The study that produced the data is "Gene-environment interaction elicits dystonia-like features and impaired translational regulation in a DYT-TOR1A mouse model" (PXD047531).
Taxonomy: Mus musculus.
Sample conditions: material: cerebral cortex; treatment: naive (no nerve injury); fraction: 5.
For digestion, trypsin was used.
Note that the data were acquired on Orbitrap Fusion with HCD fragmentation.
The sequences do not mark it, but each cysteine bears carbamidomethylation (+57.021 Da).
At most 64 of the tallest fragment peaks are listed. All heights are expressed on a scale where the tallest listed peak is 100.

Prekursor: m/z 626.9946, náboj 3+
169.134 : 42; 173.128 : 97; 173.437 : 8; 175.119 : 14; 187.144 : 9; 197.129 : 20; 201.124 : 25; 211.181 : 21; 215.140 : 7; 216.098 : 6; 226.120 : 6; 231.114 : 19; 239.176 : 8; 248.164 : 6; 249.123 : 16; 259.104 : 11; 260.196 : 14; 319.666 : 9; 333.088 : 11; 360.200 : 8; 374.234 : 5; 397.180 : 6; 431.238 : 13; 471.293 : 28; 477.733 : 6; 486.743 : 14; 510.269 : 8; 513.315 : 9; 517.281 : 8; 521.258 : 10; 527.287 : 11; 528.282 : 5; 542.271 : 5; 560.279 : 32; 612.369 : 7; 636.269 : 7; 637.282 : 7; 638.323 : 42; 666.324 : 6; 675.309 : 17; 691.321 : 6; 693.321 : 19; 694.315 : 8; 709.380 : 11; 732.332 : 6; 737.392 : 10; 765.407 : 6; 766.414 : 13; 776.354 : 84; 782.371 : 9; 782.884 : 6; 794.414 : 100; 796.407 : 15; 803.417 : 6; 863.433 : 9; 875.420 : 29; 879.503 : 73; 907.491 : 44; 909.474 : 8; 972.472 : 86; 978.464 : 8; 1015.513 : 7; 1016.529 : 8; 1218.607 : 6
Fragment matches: 175.119 = y(1) +R, 360.200 = y(3) +GQ, 431.238 = y(4) +A, 560.279 = y(5) +E, 675.309 = y(6) +D, 776.354 = y(7) +T, 875.420 = y(8) +V, 972.472 = y(9) +P, 486.743 = y(9)²⁺, 397.180 = b(3) +(pyro)-QRE, 510.269 = b(4) +L, 638.323 = b(5) +Q, 319.666 = b(5)²⁺, 737.392 = b(6) +V, 794.414 = b(7) +G, 907.491 = b(8) +I, 542.271 = y(5)-H2O, 477.733 = y(9)-H2O²⁺, 879.503 = a(8), 169.134 = int(PV-CO), 173.128 = int(VT-CO), 197.129 = int(PV), 201.124 = int(VT)
Proposed peptide: (pyro)-QRELQVGIPVTDEAGQR
ID confidence: very strong
Could also be: none in contention
PTMs: cyclisation to pyroglutamate on the N-terminus
Calculated mass: 1877.9595 Da
Share of listed intensity explained: 66%
Backbone bonds with an ion: 13 of 16
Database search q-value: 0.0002
Taxon: Mus musculus